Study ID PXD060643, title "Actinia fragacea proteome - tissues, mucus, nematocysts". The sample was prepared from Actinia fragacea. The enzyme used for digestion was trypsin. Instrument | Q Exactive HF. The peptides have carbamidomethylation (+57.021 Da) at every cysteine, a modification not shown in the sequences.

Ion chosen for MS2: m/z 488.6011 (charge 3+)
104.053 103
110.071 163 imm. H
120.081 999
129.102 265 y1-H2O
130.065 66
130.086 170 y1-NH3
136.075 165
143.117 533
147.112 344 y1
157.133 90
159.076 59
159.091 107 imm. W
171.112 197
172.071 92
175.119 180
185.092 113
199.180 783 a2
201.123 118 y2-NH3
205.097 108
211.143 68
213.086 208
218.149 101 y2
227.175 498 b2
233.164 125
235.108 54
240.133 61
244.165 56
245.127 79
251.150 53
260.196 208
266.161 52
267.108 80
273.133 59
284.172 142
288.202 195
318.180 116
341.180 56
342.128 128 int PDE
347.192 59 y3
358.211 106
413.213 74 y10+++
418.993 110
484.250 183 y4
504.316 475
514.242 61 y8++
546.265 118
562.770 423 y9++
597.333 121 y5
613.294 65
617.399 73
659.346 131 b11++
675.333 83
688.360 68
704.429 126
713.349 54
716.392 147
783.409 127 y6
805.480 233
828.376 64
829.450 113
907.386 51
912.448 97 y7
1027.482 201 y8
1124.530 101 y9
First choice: LLIPDEWIHEAK 99%
Modified residues: none
Theoretical neutral mass: 1462.7820 Da
Precursor error: -0.4 ppm
Explained intensity: 41%
Source protein: Nuclear pore complex protein Nup98-Nup96 (LOC116308780, A0A6P8JBW1)
Measured neutral mass: 1462.781 Da
Order not fixed by the main ion series: none